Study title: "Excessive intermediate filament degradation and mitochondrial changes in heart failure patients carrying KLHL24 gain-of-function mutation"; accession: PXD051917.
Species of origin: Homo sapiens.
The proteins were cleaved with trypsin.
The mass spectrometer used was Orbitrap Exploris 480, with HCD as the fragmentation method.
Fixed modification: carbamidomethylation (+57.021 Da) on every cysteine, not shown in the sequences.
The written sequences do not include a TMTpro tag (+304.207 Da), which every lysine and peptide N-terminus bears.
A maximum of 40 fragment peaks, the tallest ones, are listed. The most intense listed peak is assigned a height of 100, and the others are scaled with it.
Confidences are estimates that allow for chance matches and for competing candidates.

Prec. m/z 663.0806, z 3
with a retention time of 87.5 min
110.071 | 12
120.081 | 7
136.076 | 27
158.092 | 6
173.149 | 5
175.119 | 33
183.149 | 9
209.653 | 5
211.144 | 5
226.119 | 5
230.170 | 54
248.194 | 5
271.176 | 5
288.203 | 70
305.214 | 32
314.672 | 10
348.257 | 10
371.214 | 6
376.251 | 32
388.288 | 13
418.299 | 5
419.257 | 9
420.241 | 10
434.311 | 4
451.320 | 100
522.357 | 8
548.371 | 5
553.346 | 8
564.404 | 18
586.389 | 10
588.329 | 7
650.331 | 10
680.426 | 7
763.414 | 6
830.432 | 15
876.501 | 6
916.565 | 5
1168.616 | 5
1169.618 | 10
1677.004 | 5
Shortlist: {"TEDIIIKDK": "98%"}
PTMs: only the fixed ones
Elemental formula: C71[13C]21H158N14[15N]6O26
Theoretical neutral mass: 1986.2183 Da
Intensity explained: 25%
Bond coverage: 4 of 8
Source protein: Leucine--tRNA ligase, cytoplasmic (LARS1, Q9P2J5)
Position in protein: 131-139
Measured neutral mass: 1986.220 Da
Peaks accounted for:
intact tag 305.214
y1 451.320
b3 650.331
b4 763.414
b5 876.501